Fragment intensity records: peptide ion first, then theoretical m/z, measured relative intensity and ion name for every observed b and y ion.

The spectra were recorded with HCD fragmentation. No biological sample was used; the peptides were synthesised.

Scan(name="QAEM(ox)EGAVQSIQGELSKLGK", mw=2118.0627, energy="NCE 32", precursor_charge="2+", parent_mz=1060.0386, ions={147.1128: (97, "y1"), 200.1030: (123, "b2"), 204.1343: (405, "y2"), 317.2183: (782, "y3"), 329.1456: (418, "b3"), 445.3133: (424, "y4"), 532.3453: (593, "y5"), 605.2236: (185, "b5"), 645.4294: (491, "y6"), 733.2821: (175, "b7"), 831.4935: (999, "y8"), 895.9695: (169, "y17++"), 959.5520: (829, "y9"), 960.4908: (152, "y18++"), 1072.6361: (389, "y10"), 1159.6681: (911, "y11"), 1287.7267: (943, "y12"), 1386.7952: (653, "y13"), 1457.8323: (175, "y14"), 1514.8536: (511, "y15")})

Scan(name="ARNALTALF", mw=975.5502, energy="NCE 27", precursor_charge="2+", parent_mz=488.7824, ions={166.0863: (430, "y1"), 207.1164: (2, "b4++"), 228.1455: (4, "b2"), 263.6584: (3, "b5++"), 279.1703: (179, "y2"), 314.1823: (32, "b6++"), 342.1884: (4, "b3"), 349.7008: (119, "b7++"), 350.2074: (40, "y3"), 406.2429: (28, "b8++"), 413.2256: (13, "b4"), 451.2551: (6, "y4"), 526.3096: (71, "b5"), 627.3573: (138, "b6"), 698.3944: (999, "b7"), 811.4785: (545, "b8")})

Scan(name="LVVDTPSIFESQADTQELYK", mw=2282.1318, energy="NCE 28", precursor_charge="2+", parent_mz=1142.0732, ions={213.1598: (519, "b2"), 310.1761: (206, "y2"), 312.2282: (161, "b3"), 427.2551: (114, "b4"), 528.3028: (491, "b5"), 781.4091: (157, "y6"), 878.4254: (679, "y15++"), 896.4360: (198, "y7"), 928.9493: (311, "y16++"), 967.4731: (267, "y8"), 972.5400: (136, "b9"), 1095.5317: (186, "y9"), 1182.5637: (423, "y10"), 1311.6063: (414, "y11"), 1458.6747: (979, "y12"), 1571.7588: (121, "y13"), 1755.8436: (999, "y15")})

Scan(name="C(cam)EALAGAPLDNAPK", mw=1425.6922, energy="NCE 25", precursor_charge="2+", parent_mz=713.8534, ions={147.1128: (4, "y1"), 244.1656: (74, "y2"), 290.0805: (331, "b2"), 315.2027: (24, "y3"), 361.1176: (827, "b3"), 429.2456: (58, "y4"), 474.2017: (328, "b4"), 477.2562: (6, "y10++"), 533.7982: (6, "y11++"), 544.2725: (36, "y5"), 545.2388: (182, "b5"), 569.3168: (7, "y12++"), 602.2603: (49, "b6"), 673.2974: (133, "b7"), 754.4094: (576, "y7"), 825.4465: (145, "y8"), 882.4680: (999, "y9"), 953.5051: (921, "y10"), 1066.5891: (280, "y11"), 1137.6262: (260, "y12"), 1183.5413: (27, "b12"), 1266.6688: (6, "y13")})

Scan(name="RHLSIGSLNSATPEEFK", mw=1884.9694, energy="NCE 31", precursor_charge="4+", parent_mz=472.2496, ions={147.1128: (260, "y1"), 147.5873: (24, "b2++"), 204.1293: (64, "b3++"), 247.6453: (246, "b4++"), 325.1632: (425, "y5++"), 332.6981: (137, "b6++"), 355.8648: (64, "b10+++"), 375.6871: (88, "y6++"), 376.2141: (281, "b7++"), 407.2514: (158, "b3"), 423.2238: (114, "y3"), 432.7561: (200, "b8++"), 489.7776: (387, "b9++"), 494.2834: (390, "b4"), 533.2936: (277, "b10++"), 552.2664: (107, "y4"), 568.8122: (32, "b11++"), 607.3674: (145, "b5"), 649.3192: (999, "y5"), 664.3889: (104, "b6"), 732.3837: (76, "b14++"), 750.3668: (402, "y6"), 751.4210: (311, "b7"), 821.4039: (65, "y7"), 864.5050: (148, "b8"), 908.4360: (48, "y8")})

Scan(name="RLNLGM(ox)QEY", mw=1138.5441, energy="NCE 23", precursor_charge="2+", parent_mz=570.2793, ions={182.0812: (999, "y1"), 270.1924: (49, "b2"), 311.1237: (62, "y2"), 351.1918: (150, "b6++"), 384.2354: (133, "b3"), 415.2211: (164, "b7++"), 439.1823: (64, "y3"), 479.7424: (679, "b8++"), 497.3195: (320, "b4"), 554.3409: (161, "b5"), 643.2392: (40, "y5"), 701.3763: (479, "b6"), 829.4349: (501, "b7"), 958.4775: (645, "b8")})

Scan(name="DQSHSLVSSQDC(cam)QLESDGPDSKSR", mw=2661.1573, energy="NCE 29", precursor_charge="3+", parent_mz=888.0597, ions={175.1190: (102, "y1"), 244.0928: (152, "b2"), 262.1510: (185, "y2"), 331.1248: (71, "b3"), 345.1825: (77, "y6++"), 373.6932: (560, "y7++"), 390.2459: (93, "y3"), 468.1837: (128, "b4"), 474.7227: (219, "y9++"), 477.2780: (435, "y4"), 555.2158: (243, "b5"), 592.7626: (104, "b11++"), 595.7860: (73, "y11++"), 668.2998: (320, "b6"), 672.7779: (85, "b12++"), 689.3577: (160, "y6"), 739.8306: (264, "y13++"), 746.3792: (999, "y7"), 767.3682: (725, "b7"), 854.4003: (215, "b8"), 861.4061: (357, "y8"), 904.8894: (91, "y16++"), 941.4323: (127, "b9"), 948.4381: (981, "y9"), 997.9396: (139, "y18++"), 1054.4817: (111, "y19++"), 1069.4908: (155, "b10"), 1077.4807: (778, "y10"), 1097.9977: (284, "y20++"), 1166.5271: (90, "y21++"), 1184.5178: (204, "b11"), 1190.5648: (356, "y11"), 1318.6233: (130, "y12"), 1344.5485: (129, "b12")})

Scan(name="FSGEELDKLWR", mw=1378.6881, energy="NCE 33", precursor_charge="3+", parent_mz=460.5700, ions={175.1190: (189, "y1"), 235.1077: (111, "b2"), 237.6448: (3, "y3++"), 292.1292: (2, "b3"), 301.6923: (43, "y4++"), 359.2057: (37, "y5++"), 361.1983: (251, "y2"), 415.7478: (96, "y6++"), 421.1718: (5, "b4"), 474.2823: (264, "y3"), 480.2691: (207, "y7++"), 544.7904: (109, "y8++"), 550.2144: (4, "b5"), 573.3011: (600, "y9++"), 602.3773: (348, "y4"), 616.8171: (999, "y10++"), 717.4042: (417, "y5"), 830.4883: (254, "y6"), 959.5309: (175, "y7"), 1088.5735: (22, "y8"), 1145.5950: (6, "y9")})

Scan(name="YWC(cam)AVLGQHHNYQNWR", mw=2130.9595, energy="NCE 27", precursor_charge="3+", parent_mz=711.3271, ions={175.1190: (10, "y1"), 350.1499: (167, "b2"), 361.1983: (8, "y2"), 475.2412: (11, "y3"), 510.1806: (55, "b3"), 577.7656: (32, "y8++"), 581.2177: (10, "b4"), 670.3056: (158, "y10++"), 726.8476: (253, "y11++"), 766.3631: (32, "y5"), 776.3818: (174, "y12++"), 811.9004: (389, "y13++"), 880.4060: (15, "y6"), 891.9157: (999, "y14++"), 984.9554: (71, "y15++"), 1017.4650: (57, "y7"), 1154.5238: (31, "y8"), 1339.6039: (24, "y10")})

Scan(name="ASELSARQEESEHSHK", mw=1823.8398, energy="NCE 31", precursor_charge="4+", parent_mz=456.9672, ions={147.1128: (119, "y1"), 159.0764: (283, "b2"), 254.6350: (70, "y4++"), 284.1717: (79, "y2"), 288.1190: (42, "b3"), 319.1562: (31, "y5++"), 328.1457: (37, "y8+++"), 362.6723: (65, "y6++"), 371.2037: (112, "y3"), 427.1936: (40, "y7++"), 446.5446: (36, "y11+++"), 475.5553: (342, "y12+++"), 508.2627: (131, "y4"), 513.2500: (529, "y13+++"), 551.2622: (61, "b10++"), 556.2642: (204, "y14+++"), 585.2748: (378, "y15+++"), 633.7947: (41, "y10++"), 637.3052: (78, "y5"), 669.3133: (235, "y11++"), 712.8293: (999, "y12++"), 724.3373: (116, "y6"), 769.3713: (594, "y13++"), 833.8926: (28, "y14++"), 853.3799: (32, "y7")})

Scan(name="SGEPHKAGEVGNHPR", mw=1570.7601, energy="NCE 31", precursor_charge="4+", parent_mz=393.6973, ions={145.0608: (414, "b2"), 175.1190: (281, "y1"), 205.1190: (178, "y3++"), 272.1717: (999, "y2"), 274.1034: (128, "b3"), 290.6512: (257, "y5++"), 340.1854: (385, "y6++"), 401.2110: (561, "y11+++"), 409.2306: (301, "y3"), 433.5619: (969, "y12+++"), 468.7359: (315, "y9++"), 523.2736: (223, "y4"), 532.7834: (639, "y10++"), 580.2950: (952, "y5"), 601.3129: (367, "y11++"), 649.8392: (263, "y12++"), 679.3634: (325, "y6"), 865.4275: (161, "y8"), 936.4646: (306, "y9"), 1201.6185: (109, "y11")})